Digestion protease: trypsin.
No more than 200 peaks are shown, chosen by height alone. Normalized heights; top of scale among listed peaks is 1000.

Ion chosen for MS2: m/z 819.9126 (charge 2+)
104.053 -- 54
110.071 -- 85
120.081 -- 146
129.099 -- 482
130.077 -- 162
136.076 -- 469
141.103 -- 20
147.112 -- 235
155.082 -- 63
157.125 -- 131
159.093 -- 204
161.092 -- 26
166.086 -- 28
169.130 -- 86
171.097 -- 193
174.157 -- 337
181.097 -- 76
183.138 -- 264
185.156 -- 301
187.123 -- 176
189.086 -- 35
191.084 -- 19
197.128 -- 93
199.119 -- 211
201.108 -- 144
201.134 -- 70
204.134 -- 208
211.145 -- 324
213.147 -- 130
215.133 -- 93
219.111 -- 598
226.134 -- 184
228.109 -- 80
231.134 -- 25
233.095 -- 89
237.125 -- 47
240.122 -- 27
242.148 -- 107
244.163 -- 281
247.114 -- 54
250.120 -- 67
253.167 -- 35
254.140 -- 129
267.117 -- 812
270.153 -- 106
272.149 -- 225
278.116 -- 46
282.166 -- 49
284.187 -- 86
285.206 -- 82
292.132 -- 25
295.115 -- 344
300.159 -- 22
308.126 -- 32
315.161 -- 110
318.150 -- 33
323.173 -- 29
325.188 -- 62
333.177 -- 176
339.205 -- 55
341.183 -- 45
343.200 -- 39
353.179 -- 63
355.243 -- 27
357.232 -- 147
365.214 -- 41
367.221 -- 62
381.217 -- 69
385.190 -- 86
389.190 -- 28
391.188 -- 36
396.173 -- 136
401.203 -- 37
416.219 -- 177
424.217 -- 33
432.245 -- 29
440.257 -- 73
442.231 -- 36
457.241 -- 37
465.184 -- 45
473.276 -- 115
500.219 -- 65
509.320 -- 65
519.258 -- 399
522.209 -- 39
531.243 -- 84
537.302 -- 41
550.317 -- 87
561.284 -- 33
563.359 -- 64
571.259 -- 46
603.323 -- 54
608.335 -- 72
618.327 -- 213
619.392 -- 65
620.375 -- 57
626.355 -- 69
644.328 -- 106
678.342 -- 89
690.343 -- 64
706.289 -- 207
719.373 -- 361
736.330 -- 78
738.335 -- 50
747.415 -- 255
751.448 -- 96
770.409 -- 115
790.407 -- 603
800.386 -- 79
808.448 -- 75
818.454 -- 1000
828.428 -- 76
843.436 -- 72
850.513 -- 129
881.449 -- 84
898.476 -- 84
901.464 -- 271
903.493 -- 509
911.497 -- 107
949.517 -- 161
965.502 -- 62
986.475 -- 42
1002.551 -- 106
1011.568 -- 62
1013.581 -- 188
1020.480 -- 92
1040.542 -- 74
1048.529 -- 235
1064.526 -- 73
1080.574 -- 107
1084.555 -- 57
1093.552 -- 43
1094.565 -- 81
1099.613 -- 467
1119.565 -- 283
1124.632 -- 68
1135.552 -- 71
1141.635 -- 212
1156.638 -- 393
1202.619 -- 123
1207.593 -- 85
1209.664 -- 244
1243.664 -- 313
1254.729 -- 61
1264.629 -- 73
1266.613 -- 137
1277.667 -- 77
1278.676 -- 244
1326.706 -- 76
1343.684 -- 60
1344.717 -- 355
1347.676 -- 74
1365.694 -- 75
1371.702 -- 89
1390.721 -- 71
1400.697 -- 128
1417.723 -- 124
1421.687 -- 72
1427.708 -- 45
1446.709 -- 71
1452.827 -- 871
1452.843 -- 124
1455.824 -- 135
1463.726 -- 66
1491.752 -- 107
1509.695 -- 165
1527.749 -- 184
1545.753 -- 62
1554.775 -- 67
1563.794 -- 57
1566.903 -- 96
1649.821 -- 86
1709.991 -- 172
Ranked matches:
- YMTSGPVLATVWEGK (almost certain, 99%)
Precursor neutral mass: 1637.811 Da
Assigned peaks: 104.053 immonium M, 136.076 immonium Y, 147.112 y1, 159.093 immonium W, 204.134 y2, 267.117 a2, 295.115 b2, 315.161 y3-H2O, 333.177 y3, 341.183 SGPV internal, 465.184 b4-H2O, 519.258 y4, 522.209 b5-H2O, 550.317 y10++, 618.327 y5, 719.373 y6, 736.330 b7, 790.407 y7, 903.493 y8, 1002.551 y9, 1099.613 y10, 1156.638 y11, 1243.664 y12, 1326.706 y13-H2O, 1344.717 y13